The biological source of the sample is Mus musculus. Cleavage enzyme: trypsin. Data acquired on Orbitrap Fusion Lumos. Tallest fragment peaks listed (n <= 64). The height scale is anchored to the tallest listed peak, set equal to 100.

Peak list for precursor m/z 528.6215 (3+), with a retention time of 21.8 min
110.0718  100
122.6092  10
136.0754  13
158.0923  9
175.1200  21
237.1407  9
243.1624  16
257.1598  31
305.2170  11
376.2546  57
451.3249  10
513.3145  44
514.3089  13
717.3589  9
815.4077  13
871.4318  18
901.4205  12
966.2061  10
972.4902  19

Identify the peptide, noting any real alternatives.
[TMTpro]-AHVTGPIEDNAR [99%]

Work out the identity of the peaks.
110.07 = imm. H; 376.25 = b1; 513.31 = b2; 257.16 = b2(2+); 175.12 = y1; 972.49 = y9; 871.43 = y8; 305.22 = whole tag; 717.36 = y6; 158.09 = y1-NH3

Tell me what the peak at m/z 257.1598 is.
m/z 257.1598 corresponds to b2(2+), i.e. the first 2 residues (AH), charge 2+.

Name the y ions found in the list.
y1, y6, y8 and y9.

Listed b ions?
b1 and b2.